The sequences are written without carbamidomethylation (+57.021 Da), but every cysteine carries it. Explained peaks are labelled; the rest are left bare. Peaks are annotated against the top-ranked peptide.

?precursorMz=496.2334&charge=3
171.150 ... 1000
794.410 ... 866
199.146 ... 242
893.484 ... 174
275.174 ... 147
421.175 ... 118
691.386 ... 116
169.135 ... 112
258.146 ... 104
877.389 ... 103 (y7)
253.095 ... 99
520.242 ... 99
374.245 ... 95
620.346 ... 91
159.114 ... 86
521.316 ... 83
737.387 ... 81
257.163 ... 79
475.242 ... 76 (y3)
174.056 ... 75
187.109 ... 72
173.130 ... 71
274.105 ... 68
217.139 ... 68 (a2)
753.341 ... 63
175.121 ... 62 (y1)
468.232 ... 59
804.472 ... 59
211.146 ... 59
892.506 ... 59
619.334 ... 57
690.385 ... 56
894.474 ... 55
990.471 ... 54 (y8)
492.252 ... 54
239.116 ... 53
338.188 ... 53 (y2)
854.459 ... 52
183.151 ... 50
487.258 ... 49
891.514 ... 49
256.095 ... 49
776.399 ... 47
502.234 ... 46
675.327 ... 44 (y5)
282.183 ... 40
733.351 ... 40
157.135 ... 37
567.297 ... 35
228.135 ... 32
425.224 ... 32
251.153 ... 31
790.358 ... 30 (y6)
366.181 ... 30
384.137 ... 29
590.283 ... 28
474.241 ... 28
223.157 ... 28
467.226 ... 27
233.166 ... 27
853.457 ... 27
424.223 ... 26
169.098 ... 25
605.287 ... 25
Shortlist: {"LMDHLSDAEHYR": "good, 90%"}
PTMs: none; Chemical formula: C63H95N19O21S; Theoretical neutral mass: 1485.6671 Da; Precursor error: +7.6 ppm; Explained intensity: 8%
Likely co-fragmented peptide: VVGSEFVQK [z=2] - b2 at 199.15 | y2 at 275.17 | y3 at 374.25 | y4 at 521.32 | y6 at 737.39 | y7 at 794.41 | y8 at 893.48

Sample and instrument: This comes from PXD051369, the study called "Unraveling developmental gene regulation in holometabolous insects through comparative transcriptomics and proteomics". Sample origin: Bombyx mori. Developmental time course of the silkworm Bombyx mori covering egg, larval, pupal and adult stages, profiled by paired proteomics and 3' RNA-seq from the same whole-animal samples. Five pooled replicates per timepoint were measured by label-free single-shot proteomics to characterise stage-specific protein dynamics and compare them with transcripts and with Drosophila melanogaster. Proteolytic enzyme: trypsin. Fragmentation: HCD; instrument: Orbitrap Exploris 480.